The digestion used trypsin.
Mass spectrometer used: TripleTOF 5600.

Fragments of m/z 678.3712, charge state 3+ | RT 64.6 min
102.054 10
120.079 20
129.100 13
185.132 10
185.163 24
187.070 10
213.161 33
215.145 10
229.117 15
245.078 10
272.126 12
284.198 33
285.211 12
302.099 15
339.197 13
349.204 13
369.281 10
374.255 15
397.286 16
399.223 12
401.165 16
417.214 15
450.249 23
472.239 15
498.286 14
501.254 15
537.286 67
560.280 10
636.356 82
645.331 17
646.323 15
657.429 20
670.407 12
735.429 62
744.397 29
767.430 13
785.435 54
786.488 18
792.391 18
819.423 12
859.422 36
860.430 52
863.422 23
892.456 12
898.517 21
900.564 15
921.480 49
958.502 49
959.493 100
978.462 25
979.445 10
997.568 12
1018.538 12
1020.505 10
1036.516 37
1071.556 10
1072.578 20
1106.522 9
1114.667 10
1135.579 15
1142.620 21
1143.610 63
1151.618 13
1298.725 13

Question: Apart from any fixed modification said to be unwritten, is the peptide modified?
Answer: None to report.

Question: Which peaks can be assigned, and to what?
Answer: y3 = 349.204; y4 = 450.249; y5 = 537.286; y6 = 636.356; y7 = 735.429; y9 = 921.480; y10 = 1036.516; y11 = 1135.579; b6 = 670.407; b7 = 785.435; b8 = 898.517; b9 = 997.568; y1-H2O = 129.100; y18-H2O 2+ = 958.502; b7-H2O = 767.430; b11-H2O = 1151.618; int. DGE = 302.099; int. VDGE = 401.165; imm. E = 102.054

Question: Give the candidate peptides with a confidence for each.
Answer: VKTIVEDIVDGEVVSTTTK
ID confidence: 0.99

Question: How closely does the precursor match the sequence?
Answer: Referenced to the computed m/z of 678.3719, the error is -1.1 ppm.